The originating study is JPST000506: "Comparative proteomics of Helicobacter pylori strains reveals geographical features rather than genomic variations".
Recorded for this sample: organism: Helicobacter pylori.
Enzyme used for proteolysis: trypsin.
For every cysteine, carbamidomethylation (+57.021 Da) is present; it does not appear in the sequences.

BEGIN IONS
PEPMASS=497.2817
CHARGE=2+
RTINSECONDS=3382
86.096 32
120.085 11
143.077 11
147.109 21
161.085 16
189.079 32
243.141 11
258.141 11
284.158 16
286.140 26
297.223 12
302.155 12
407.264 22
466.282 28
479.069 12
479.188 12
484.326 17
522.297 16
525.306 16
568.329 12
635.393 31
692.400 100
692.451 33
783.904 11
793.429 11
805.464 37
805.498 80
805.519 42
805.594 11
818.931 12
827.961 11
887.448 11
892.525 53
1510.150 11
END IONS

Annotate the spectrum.
407.264	y3
522.297	y4
635.393	y5
692.400	y6
805.498	y7
892.525	y8
284.158	b3-H2O
286.140	int GLD
86.096	imm L/I

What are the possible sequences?
TSLGLDLFK (confidence 99%)

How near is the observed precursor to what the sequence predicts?
The mass error is -5.4 ppm, as the calculated m/z is 497.2844.

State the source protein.
NADH-quinone oxidoreductase subunit I (nuoI, O25858, Helicobacter pylori), residues 28 to 36.

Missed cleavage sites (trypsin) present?
The peptide contains none.

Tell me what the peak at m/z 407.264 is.
Identity of m/z 407.264: y3 - the last 3 residues (LFK), charge 1+.